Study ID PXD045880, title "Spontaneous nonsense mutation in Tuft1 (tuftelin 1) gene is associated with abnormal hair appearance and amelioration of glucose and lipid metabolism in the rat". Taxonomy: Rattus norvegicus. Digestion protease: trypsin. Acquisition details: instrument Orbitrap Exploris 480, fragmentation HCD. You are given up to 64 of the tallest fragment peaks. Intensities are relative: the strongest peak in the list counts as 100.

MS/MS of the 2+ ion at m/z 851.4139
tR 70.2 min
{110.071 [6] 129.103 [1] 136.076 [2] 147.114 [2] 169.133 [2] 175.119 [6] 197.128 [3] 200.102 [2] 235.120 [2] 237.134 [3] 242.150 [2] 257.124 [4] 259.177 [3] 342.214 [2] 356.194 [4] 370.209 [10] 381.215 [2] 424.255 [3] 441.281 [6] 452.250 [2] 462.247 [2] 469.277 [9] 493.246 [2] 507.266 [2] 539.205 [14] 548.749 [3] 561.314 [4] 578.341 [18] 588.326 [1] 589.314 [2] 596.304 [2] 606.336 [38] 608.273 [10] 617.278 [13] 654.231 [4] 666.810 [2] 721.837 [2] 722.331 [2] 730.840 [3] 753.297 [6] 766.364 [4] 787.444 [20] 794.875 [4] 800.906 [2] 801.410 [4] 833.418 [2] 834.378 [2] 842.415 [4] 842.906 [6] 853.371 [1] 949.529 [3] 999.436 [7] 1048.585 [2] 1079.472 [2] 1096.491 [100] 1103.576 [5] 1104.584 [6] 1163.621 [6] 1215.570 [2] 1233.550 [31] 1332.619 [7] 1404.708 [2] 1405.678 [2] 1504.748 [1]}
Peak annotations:
110.071 → immonium H
175.119 → y1
200.102 → internal-AQ
235.120 → internal-HP
237.134 → internal-VH
242.150 → b3
257.124 → internal-GAQ
342.214 → a4
356.194 → internal-GAQV
370.209 → b4
441.281 → a5
452.250 → b5-NH3
462.247 → internal-QVHP
469.277 → b5
539.205 → y4
548.749 → y9(2+)
578.341 → a6
588.326 → b6-H2O
589.314 → b6-NH3
606.336 → b6
608.273 → y10-H2O(2+)
617.278 → y10(2+)
654.231 → y5
666.810 → y11(2+)
721.837 → y12-H2O(2+)
722.331 → y12-NH3(2+)
730.840 → y12(2+)
753.297 → y6
766.364 → y13(2+)
794.875 → y14(2+)
842.415 → p-H2O(2+)
842.906 → p-NH3(2+)
949.529 → b9
999.436 → y8
1048.585 → b10
1079.472 → y9-NH3
1096.491 → y9
1163.621 → b11
1233.550 → y10
1332.619 → y11
Call: LGAQVHPFVVDC[Methylthio]SQR
Match confidence: confident
Other contenders: none in contention
Theoretical neutral mass: 1700.8127 Da | Explained intensity: 82% | Backbone bonds with an ion: 11 of 14 | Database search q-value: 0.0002 | Precursor neutral mass: 1700.813 Da | Residues the ladder does not order: F8-V9, C12-Q14